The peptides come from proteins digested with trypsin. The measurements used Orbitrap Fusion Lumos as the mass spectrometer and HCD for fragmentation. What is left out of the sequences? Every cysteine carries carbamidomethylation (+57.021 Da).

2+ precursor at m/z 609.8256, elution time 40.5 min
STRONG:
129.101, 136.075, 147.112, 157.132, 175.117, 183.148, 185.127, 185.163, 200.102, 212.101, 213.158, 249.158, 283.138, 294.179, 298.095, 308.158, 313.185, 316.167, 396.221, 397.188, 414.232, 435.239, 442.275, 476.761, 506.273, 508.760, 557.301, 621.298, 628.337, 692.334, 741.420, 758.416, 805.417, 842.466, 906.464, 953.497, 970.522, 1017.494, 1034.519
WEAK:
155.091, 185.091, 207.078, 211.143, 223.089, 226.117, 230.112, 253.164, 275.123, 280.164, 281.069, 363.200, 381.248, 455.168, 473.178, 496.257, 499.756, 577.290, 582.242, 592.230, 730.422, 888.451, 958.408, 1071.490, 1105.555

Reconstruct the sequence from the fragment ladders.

With a charge of 2+, the precursor at m/z 609.8256 amounts to 1217.637 Da as a neutral molecule.

y series, read from the C-terminus, beginning at water plus a proton (19.018):
y1 175.117: +156.099 = R
y ion 506.273: +331.156 = a gap (residues unknown)
y ion 621.298: +115.025 = D
y ion 692.334: +71.036 = A
y ion 805.417: +113.083 = L/I
y ion 906.464: +101.047 = T
y ion 1034.519: +128.055 = Q
y ion 1105.555: +71.036 = A
MH+ minus the last y ion: 113.09 = L/I

Reading from the N-terminal end, the b series starts at a proton (1.007):
b2 185.127: +184.120 = a gap consistent with A + L/I
b3 313.185: +128.058 = Q
b4 414.232: +101.047 = T

Reading, N- to C-terminus: LAQTLAD[gap 331.156]R (unresolved stretches are given as masses). L is written for L/I.

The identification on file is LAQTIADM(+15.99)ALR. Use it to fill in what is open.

M(+15.99)AL weighs 331.157, for the gap of 331.156.
Its calculated mass is 1217.644 Da, and the precursor gives 1217.637.

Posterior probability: 99%
Peak assignments:
- 157.132: a2
- 175.117: y1
- 185.127: b2
- 313.185: b3
- 396.221: b4-H2O
- 414.232: b4
- 442.275: y4-CH4SO
- 506.273: y4
- 508.760: y9-H2O^2
- 557.301: y5-CH4SO
- 621.298: y5
- 628.337: y6-CH4SO
- 692.334: y6
- 741.420: y7-CH4SO
- 805.417: y7
- 842.466: y8-CH4SO
- 888.451: y8-H2O
- 906.464: y8
- 970.522: y9-CH4SO
- 1017.494: y9-NH3
- 1034.519: y9
- 1105.555: y10